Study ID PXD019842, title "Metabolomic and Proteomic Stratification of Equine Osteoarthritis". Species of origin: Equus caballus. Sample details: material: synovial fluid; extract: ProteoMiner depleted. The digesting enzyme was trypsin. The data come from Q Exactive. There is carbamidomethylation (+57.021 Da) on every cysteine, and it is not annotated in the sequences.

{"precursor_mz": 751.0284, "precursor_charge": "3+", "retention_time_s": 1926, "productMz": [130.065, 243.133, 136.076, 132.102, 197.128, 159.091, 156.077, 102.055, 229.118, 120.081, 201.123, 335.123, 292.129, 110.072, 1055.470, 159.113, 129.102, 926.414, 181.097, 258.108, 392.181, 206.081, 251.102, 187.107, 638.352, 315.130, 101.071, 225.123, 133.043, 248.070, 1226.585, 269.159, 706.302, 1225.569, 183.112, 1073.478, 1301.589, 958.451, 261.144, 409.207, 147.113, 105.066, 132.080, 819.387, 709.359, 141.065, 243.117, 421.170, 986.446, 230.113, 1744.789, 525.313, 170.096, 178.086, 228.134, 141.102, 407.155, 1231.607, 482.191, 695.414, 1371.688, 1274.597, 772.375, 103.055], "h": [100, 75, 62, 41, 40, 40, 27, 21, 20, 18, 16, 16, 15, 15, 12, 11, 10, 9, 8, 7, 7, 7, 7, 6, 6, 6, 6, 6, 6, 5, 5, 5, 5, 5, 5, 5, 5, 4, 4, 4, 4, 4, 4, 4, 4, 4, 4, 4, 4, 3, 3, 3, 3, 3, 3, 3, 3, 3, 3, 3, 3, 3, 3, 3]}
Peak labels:
  132.102 y1+ +L
  261.144 y2+ +E
  229.118 b2+ +LD
  392.181 b3+ +Y
  706.302 b6+ +QEG
  819.387 b7+ +L
  1371.688 b12+
  243.133 y2-H2O+
  201.123 a2+
  315.130 internal QEG
  407.155 internal DYQ
  421.170 internal YQE
  101.071 Imm-Q
  102.055 Imm-E
  133.043 Imm-C(cam)
  136.076 Imm-Y
  159.091 Imm-W
Best match: LDYQEGLPGREISCWSVEL
How sure: 90%
Modifications: only the fixed ones
Molecular formula: C99H151N25O33S
Calculated monoisotopic mass: 2250.0627 Da
Error: +0.3 ppm
Matched intensity: 43%
Bonds covered: 7 of 18
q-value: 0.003
Neutral mass: 2250.063 Da